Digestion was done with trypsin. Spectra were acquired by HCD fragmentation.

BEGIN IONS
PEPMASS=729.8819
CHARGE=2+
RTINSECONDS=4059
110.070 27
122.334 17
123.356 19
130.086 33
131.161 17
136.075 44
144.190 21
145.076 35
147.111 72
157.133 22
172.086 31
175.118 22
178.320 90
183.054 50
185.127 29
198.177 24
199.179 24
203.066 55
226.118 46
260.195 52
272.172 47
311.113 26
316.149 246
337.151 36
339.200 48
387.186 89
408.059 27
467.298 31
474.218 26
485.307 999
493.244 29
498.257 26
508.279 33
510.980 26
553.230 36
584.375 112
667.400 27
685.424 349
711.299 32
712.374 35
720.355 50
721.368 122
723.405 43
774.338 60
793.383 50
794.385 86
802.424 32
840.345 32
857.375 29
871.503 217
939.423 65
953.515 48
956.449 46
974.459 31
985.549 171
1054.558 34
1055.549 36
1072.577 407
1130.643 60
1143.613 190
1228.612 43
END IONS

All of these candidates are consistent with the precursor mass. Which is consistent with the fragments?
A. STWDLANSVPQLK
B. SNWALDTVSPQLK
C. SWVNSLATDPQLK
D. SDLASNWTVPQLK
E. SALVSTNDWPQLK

D
b and y ions matched to peaks: 5 for A, 4 for B, 4 for C, 15 for D and 4 for E.

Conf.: high, 99%
Ion assignments: 130.086 y_1-17; 147.111 y_1; 157.133 LA-28 internal; 185.127 LA internal; 203.066 b_2; 226.118 PQ internal; 260.195 y_2; 316.149 b_3; 339.200 PQL internal; 387.186 b_4; 467.298 y_4-18; 474.218 b_5; 485.307 y_4; 584.375 y_5; 685.424 y_6; 721.368 precursor-17^2; 774.338 b_7; 857.375 b_8-18; 871.503 y_7; 956.449 b_9-18; 974.459 b_9; 985.549 y_8; 1054.558 y_9-18; 1055.549 y_9-17; 1072.577 y_9; 1143.613 y_10